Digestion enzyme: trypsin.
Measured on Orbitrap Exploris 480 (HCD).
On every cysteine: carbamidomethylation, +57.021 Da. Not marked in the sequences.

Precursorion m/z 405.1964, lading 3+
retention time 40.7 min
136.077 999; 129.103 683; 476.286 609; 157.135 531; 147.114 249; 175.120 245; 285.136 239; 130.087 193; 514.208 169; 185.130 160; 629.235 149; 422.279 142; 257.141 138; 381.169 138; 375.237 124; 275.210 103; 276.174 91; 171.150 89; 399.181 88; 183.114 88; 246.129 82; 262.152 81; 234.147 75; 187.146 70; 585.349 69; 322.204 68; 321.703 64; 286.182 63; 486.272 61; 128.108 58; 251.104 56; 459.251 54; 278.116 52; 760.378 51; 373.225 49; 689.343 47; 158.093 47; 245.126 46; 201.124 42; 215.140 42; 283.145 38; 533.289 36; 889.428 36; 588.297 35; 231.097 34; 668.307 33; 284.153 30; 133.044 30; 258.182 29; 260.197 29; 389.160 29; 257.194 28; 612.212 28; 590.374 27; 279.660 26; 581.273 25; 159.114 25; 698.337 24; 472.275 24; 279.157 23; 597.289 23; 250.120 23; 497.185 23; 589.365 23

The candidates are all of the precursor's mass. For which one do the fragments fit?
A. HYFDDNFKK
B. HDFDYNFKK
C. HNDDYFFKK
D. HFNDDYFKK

It's D: HFNDDYFKK. A count of matched b and y ions gives 3 for A, 3 for B, 3 for C and 8 for D.

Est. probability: 99%
Fragment annotation:
ion	m/z
y1-H2O	129.103
y1-NH3	130.087
Y immonium	136.077
y1	147.114
a2	257.141
y2-NH3	258.182
y2	275.210
b2	285.136
b3-H2O	381.169
b3	399.181
y3	422.279
b4-NH3	497.185
b4	514.208
y4	585.349
b5-NH3	612.212
b5	629.235